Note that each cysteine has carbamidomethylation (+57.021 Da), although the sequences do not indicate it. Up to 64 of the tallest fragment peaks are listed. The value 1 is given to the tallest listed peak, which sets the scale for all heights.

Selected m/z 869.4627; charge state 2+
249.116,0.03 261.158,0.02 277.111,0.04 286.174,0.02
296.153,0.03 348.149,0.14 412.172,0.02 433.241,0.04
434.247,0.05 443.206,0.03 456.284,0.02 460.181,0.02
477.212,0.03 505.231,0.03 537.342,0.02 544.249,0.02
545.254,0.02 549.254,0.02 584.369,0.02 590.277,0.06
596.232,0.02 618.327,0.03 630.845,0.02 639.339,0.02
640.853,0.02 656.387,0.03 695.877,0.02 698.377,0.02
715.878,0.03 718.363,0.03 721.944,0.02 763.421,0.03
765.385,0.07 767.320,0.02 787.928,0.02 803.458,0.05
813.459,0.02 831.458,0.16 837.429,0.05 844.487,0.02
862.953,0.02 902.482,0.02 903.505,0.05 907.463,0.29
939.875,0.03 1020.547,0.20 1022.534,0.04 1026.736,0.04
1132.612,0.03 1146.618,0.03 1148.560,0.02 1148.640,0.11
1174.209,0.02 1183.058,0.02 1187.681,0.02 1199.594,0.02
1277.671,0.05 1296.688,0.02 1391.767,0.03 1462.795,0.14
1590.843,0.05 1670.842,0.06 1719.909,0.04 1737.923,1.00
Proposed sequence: FEALEKIAAFLQSDR - almost certain
Chemical formula: C79H124N20O24 | Calculated mass: 1736.9097 Da | Mass error: +0.6 ppm | Intensity explained: 38% | Bonds covered: 11 of 14 | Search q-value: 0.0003 | From protein: Glutathione S-transferase Mu 5 (Gstm5, P48774) | Organism: Mus musculus | Residues whose order the peaks leave open: Q12-R15
Fragment matches:
b2+	277.111
b3+	348.149
y4+	505.231
b5+	590.277
y5+	618.327
y11-NH3++	630.845
y11++	639.339
y12++	695.877
b13-H2O++	715.878
b6+	718.363
y6+	765.385
a7+	803.458
b7-H2O+	813.459
b7+	831.458
b8+	902.482
y8+	907.463
y9+	1020.547
y10+	1148.640
y11+	1277.671
y14+	1590.843

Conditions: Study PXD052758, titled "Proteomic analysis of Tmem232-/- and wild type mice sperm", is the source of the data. Taxon: Mus musculus. Experimental condition: material: sperm from caudal epididymis; time: 8 weeks old; multiplexed genotypes: Tmem232 knockout and wild type. Peptides were produced with trypsin as the protease. Instrument for these spectra: timsTOF Pro. Where isotope peaks gave a fragment's charge, it was converted to its singly charged m/z.